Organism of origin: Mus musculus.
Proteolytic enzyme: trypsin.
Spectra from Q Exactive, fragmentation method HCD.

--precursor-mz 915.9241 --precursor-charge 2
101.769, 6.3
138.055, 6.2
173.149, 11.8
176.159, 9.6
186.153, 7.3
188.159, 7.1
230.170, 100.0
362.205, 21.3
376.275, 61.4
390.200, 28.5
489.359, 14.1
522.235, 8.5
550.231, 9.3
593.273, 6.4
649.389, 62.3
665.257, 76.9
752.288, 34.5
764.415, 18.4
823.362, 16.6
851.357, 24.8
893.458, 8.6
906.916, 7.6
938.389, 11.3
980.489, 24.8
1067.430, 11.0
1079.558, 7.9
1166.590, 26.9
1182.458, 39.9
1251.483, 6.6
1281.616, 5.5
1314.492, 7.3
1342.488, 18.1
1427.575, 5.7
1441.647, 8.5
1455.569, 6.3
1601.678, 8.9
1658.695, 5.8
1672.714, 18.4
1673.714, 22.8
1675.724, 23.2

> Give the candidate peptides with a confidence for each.
- [+229.1629]-C[+57.0215]C[+57.0215]DSVSEDC[+57.0215]IK[+229.1629] (0.99)

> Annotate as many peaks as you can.
376.275 -> y1, 489.359 -> y2, 649.389 -> y3, 764.415 -> y4, 893.458 -> y5, 980.489 -> y6, 1079.558 -> y7, 1166.590 -> y8, 1281.616 -> y9, 1441.647 -> y10, 390.200 -> b1, 550.231 -> b2, 665.257 -> b3, 752.288 -> b4, 851.357 -> b5, 938.389 -> b6, 1067.430 -> b7, 1182.458 -> b8, 1342.488 -> b9, 1455.569 -> b10, 362.205 -> a1, 522.235 -> a2, 823.362 -> a5, 1314.492 -> a9, 1427.575 -> a10, 906.916 -> prec-18(2+), 230.170 -> tag ion